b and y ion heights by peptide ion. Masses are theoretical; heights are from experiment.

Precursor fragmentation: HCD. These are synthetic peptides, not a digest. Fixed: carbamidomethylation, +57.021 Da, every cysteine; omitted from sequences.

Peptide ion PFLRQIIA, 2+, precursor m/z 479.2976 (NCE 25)
203.14 ... 15 y2
245.13 ... 9 b2
321.69 ... 13 b5++
358.21 ... 1 b3
378.23 ... 100 b6++
434.77 ... 47 b7++
514.31 ... 2 b4
600.38 ... 4 y5
642.37 ... 10 b5
713.47 ... 20 y6
755.46 ... 60 b6
860.54 ... 14 y7
868.54 ... 5 b7

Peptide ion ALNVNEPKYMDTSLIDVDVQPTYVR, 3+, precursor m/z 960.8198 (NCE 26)
175.12 ... 8 y1
185.13 ... 4 b2
274.19 ... 8 y2
299.17 ... 16 b3
398.24 ... 14 b4
437.25 ... 5 y3
512.28 ... 4 b5
538.30 ... 3 y4
635.35 ... 100 y5
638.31 ... 3 b11++
641.33 ... 20 b6
688.83 ... 8 b12++
732.35 ... 11 b13++
763.41 ... 49 y6
788.89 ... 8 b14++
845.43 ... 7 b15++
862.48 ... 28 y7
902.94 ... 12 b16++
952.48 ... 5 b17++
977.51 ... 65 y8
1009.99 ... 3 b18++
1029.54 ... 4 b9
1059.52 ... 1 b19++
1076.57 ... 26 y9
1123.55 ... 1 b20++
1160.58 ... 4 b10
1191.60 ... 68 y10
1275.60 ... 4 b11
1304.68 ... 23 y11
1376.65 ... 4 b12
1417.77 ... 3 y12
1463.68 ... 7 b13
1576.77 ... 11 b14
1689.85 ... 3 b15
1804.88 ... 1 b16

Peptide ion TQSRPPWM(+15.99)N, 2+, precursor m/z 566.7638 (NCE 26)
133.06 ... 39 y1
230.11 ... 38 b2
280.10 ... 16 y2
317.15 ... 4 b3
473.25 ... 44 b4
500.74 ... 32 b8++
516.24 ... 4 y8++
660.28 ... 44 y5
816.38 ... 11 y6
853.43 ... 24 b7
903.41 ... 100 y7
1000.47 ... 23 b8

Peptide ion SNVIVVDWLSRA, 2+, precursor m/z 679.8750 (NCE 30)
202.08 ... 100 b2
246.16 ... 6 y2
301.15 ... 99 b3
333.19 ... 9 y3
414.23 ... 27 b4
446.27 ... 7 y4
513.30 ... 10 b5
632.35 ... 34 y5
747.38 ... 33 y6
846.45 ... 64 y7
945.52 ... 98 y8
1058.60 ... 52 y9
1157.67 ... 11 y10

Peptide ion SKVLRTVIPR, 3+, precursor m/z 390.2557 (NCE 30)
175.12 ... 2 y1
216.13 ... 4 b2
272.17 ... 4 y2
315.20 ... 2 b3
371.24 ... 2 y6++
385.26 ... 2 y3
427.78 ... 21 y7++
428.29 ... 9 b4
477.32 ... 100 y8++
484.32 ... 1 y4
541.36 ... 8 y9++
585.37 ... 4 y5

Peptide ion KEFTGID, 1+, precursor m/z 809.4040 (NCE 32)
247.13 ... 11 y2
258.14 ... 30 b2
304.15 ... 10 y3
405.21 ... 70 b3
506.26 ... 40 b4
552.27 ... 23 y5
563.28 ... 40 b5
676.37 ... 100 b6

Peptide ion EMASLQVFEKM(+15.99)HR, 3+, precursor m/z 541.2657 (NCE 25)
175.12 ... 4 y1
261.09 ... 6 b2
432.21 ... 7 y6++
459.21 ... 2 y3
481.75 ... 13 y7++
545.78 ... 38 y8++
587.31 ... 2 y4
602.32 ... 50 y9++
645.83 ... 88 y10++
681.35 ... 100 y11++
716.35 ... 2 y5
746.87 ... 6 y12++
863.42 ... 5 y6
962.49 ... 2 y7

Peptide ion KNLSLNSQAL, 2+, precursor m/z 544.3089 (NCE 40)
132.10 ... 100 y1
203.14 ... 43 y2
243.15 ... 11 b2
335.70 ... 4 b6++
356.23 ... 21 b3
379.21 ... 18 b7++
443.26 ... 25 b4
556.35 ... 36 b5
670.39 ... 24 b6
757.42 ... 12 b7
885.48 ... 7 b8

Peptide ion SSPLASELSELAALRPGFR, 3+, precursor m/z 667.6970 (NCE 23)
175.07 ... 23 b2
385.21 ... 15 b4
456.25 ... 15 b5
608.84 ... 23 y11++
665.39 ... 23 y12++
729.91 ... 15 y13++
773.42 ... 92 y14++
808.94 ... 100 y15++
865.48 ... 31 y16++
914.01 ... 85 y17++

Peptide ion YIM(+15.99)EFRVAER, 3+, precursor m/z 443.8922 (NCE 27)
175.12 ... 4 y1
277.15 ... 5 b2
389.22 ... 11 y6++
424.19 ... 2 b3
453.74 ... 11 y7++
474.27 ... 1 y4
527.26 ... 100 y8++
583.80 ... 41 y9++

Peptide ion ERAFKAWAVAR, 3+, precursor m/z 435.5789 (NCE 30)
175.12 ... 12 y1
246.16 ... 9 y2
286.15 ... 4 b2
301.67 ... 6 y5++
316.68 ... 1 b5++
337.19 ... 2 y6++
345.22 ... 35 y3
352.20 ... 26 b6++
357.19 ... 7 b3
416.26 ... 100 y4
445.24 ... 8 b7++
480.76 ... 4 b8++
504.26 ... 21 b4
510.29 ... 2 y9++
530.29 ... 2 b9++
588.34 ... 1 y10++
602.34 ... 51 y5
632.35 ... 31 b5
673.38 ... 21 y6
703.39 ... 18 b6

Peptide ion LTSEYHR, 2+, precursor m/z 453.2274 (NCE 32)
175.12 ... 21 y1
215.14 ... 17 b2
312.18 ... 12 y2
346.16 ... 14 y5++
396.69 ... 11 y6++
475.24 ... 26 y3
604.28 ... 16 y4
691.32 ... 100 y5
792.36 ... 54 y6